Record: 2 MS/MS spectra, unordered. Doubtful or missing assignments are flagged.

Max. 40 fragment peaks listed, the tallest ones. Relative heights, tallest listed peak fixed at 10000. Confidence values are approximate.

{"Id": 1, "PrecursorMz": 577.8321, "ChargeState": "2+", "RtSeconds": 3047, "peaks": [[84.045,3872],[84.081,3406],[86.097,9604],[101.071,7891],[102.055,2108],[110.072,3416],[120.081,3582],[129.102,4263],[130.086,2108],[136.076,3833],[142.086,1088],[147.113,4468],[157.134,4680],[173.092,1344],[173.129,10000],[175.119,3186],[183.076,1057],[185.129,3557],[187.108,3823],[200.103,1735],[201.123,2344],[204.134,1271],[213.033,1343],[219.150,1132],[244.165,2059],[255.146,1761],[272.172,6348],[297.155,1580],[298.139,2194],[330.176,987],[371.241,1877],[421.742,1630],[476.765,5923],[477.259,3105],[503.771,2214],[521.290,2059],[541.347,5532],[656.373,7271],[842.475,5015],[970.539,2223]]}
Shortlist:
  LAQK(cm)DGLVPR (75%)
  another sequence or form (25%)
Ion assignments: 86.097: L/I immonium, 101.071: Q immonium, 656.373: y6, 272.172: y2, 476.765: y8-H2O 2+, 541.347: y5, 842.475: y7, 157.134: a2, 84.045: Q-NH3 immonium, 185.129: b2, 175.119: y1, 477.259: y8-NH3 2+, 970.539: y8, 521.290: y9 2+, 371.241: y3, 255.146: y2-NH3, 200.103: internal AQ, 421.742: y7 2+

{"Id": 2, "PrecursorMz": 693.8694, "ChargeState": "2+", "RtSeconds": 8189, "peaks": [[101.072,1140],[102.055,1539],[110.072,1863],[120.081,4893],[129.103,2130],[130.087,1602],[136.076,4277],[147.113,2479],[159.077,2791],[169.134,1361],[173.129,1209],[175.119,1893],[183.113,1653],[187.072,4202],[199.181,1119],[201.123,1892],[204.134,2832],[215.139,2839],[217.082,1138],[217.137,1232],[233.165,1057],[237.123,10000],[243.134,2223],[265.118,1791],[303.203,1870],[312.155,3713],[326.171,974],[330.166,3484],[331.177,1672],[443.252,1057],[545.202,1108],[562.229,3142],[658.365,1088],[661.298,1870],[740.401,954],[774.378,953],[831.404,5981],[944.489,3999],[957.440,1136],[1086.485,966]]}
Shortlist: none found

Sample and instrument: Species listed for the study: Caenorhabditis elegans and Homo sapiens. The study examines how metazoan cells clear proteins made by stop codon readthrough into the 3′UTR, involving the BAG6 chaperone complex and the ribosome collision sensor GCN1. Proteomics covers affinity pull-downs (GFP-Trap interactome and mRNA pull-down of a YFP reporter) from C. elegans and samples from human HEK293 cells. The digest was prepared with trypsin. Mass spectrometer: Q Exactive HF. Fragmentation method: HCD.